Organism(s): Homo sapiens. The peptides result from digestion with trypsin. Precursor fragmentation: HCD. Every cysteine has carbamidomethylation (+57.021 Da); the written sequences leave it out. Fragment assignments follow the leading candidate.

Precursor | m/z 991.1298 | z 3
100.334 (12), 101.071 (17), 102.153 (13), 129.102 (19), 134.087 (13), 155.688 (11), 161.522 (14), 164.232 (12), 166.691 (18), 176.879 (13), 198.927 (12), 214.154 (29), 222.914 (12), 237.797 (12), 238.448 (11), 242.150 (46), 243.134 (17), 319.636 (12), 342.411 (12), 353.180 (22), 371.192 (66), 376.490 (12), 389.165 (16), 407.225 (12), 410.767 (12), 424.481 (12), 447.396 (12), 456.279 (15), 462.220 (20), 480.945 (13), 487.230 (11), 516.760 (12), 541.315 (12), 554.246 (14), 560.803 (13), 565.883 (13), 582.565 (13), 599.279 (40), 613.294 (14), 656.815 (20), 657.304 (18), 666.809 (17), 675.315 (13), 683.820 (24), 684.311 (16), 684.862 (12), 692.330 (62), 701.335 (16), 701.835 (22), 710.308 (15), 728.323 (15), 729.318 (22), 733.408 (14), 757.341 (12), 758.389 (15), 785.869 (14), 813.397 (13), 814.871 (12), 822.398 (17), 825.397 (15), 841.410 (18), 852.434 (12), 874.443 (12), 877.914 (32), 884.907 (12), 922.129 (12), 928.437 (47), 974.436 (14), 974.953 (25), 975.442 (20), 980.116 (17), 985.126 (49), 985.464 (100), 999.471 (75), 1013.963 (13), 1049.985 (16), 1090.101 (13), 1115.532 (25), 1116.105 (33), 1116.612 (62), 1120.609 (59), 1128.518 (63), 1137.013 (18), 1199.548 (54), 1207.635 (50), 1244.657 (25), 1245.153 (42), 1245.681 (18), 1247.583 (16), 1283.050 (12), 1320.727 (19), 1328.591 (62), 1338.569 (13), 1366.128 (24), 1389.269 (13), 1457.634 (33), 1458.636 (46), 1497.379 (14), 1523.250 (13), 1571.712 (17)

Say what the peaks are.
462.220 -> y4, 599.279 -> y5, 728.323 -> y6, 841.410 -> y7, 928.437 -> y8, 999.471 -> y9, 1128.518 -> y10, 1199.548 -> y11, 1328.591 -> y12, 1457.634 -> y13, 729.318 -> y13²⁺, 785.869 -> y14²⁺, 985.464 -> y18²⁺, 1049.985 -> y19²⁺, 242.150 -> b2, 371.192 -> b3, 1115.532 -> b9, 701.335 -> b12²⁺, 822.398 -> b14²⁺, 129.102 -> y1-H2O, 710.308 -> y6-H2O, 353.180 -> b3-H2O, 554.246 -> b5-NH3, 613.294 -> b10-H2O²⁺, 656.815 -> b11-H2O²⁺, 657.304 -> b11-NH3²⁺, 692.330 -> b12-H2O²⁺, 813.397 -> b14-H2O²⁺, 877.914 -> b15-H2O²⁺, 1013.963 -> b18-NH3²⁺, 101.071 -> a1, 214.154 -> a2, 985.126 -> precursor-H2O³⁺, 243.134 -> int(LE), 701.835 -> b12²⁺ iso1, 1458.636 -> y13 iso1

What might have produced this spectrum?
QLEAEK[+43.0058]MELQSALEEAEASLEHEEGK
Probability correct: 98%

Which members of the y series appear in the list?
y4, y5, y6, y7, y8, y9, y10, y11, y12, y13, y14, y18 and y19.

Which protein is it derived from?
Myosin-7 (MYH7, P12883), residues 1532 to 1557.